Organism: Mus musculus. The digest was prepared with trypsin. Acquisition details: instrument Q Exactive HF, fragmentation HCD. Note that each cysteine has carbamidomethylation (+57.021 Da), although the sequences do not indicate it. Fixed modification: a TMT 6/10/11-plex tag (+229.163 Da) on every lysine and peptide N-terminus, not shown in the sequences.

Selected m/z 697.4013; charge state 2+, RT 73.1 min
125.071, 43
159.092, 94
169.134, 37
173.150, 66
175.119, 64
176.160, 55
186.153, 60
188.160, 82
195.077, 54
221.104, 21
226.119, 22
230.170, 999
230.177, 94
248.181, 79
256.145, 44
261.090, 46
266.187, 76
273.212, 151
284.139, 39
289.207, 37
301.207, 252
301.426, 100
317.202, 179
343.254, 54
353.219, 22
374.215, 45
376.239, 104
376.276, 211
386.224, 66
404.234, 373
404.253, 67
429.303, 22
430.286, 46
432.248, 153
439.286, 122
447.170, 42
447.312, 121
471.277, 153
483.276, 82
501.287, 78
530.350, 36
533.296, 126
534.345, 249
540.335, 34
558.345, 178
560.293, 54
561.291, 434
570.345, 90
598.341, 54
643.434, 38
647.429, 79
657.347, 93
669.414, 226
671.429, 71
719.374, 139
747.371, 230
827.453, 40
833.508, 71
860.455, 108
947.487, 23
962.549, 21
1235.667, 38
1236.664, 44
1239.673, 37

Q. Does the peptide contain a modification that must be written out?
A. None to report.

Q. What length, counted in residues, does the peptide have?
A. 8 residues.

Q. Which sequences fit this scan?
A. AMEWISAK, probability 99%

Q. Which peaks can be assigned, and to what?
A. imm W 159.092; tag ion 230.170; a1 273.212; b1 301.207; y1 376.276; a2 404.253; y2-H2O 429.303; y2-NH3 430.286; b2 432.248; int MEW 447.170; y2 447.312; a3 533.296; y3 534.345; b3 561.291; y4 647.429; a4 719.374; b4 747.371; y5 833.508; b5 860.455; b6 947.487; y6 962.549